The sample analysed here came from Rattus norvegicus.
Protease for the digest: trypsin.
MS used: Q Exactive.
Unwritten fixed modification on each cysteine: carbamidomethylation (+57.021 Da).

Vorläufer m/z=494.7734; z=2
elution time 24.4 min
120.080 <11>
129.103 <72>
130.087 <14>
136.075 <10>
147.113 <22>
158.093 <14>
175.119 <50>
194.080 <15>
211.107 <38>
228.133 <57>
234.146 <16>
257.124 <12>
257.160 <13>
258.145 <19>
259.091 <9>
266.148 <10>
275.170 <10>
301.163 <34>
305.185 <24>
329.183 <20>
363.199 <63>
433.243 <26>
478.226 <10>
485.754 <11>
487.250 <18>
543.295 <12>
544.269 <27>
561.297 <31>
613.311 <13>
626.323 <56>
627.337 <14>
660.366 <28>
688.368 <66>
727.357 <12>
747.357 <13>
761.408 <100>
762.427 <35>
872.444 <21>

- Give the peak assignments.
  147.113 (y1 +K), 234.146 (y2 +S), 305.185 (y3 +A), 433.243 (y4 +Q), 561.297 (y5 +Q), 660.366 (y6 +V), 761.408 (y7 +T), 228.133 (b2 +VQ), 329.183 (b3 +T), 129.103 (y1-18), 130.087 (y1-17), 543.295 (y5-18), 544.269 (y5-17), 872.444 (y8-17), 211.107 (b2-17), 257.124 (int. QQ)

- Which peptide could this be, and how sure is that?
  VQTVQQASK, probability 0.99

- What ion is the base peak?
  Peak at m/z 761.408, assigned y7: the last 7 residues (TVQQASK), charge 1+.